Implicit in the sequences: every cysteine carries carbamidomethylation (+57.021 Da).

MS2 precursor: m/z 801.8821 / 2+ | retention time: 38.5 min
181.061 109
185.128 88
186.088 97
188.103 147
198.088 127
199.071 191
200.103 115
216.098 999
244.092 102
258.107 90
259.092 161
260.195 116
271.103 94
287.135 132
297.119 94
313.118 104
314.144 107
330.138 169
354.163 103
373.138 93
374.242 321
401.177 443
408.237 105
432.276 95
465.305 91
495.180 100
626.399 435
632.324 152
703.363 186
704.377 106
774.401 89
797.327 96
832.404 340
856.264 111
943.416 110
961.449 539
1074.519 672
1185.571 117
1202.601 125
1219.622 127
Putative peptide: NTNAQLEEAEENLK (99%)
PTMs: none
Calculated monoisotopic mass: 1601.7533 Da
Intensity explained: 73%
Protein match: Kinesin (LMXM_21_1040, E9AV88)
Location: 1360-1373
Species: Leishmania mexicana
Observed mass: 1601.750 Da
Stretches of unproven order: N1-T2, L13-K14
Fragment ions:
NA internal	186.088
a2	188.103
b2-H2O	198.088
b2-NH3	199.071
AQ internal	200.103
b2	216.098
EN internal	244.092
EE internal	259.092
y2	260.195
TNA internal	287.135
b3-NH3	313.118
NAQ internal	314.144
b3	330.138
EEN internal	373.138
y3	374.242
b4	401.177
y5	632.324
y6	703.363
y7	832.404
y8	961.449
y9	1074.519
y10-NH3	1185.571
y10	1202.601

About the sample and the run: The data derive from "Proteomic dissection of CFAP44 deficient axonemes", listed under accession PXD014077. Sample species: Leishmania mexicana MHOM/GT/2001/U1103. Recorded for this sample: strain: MHOM/GT/2001/U1103 Cas9 T7; material: flagellar skeletons (axonemes) of promastigotes; genotype: parental (Cas9 T7); extract: detergent- and salt-insoluble flagellar skeleton fraction. Digestion: trypsin. Fragmentation by HCD; spectra measured on Q Exactive.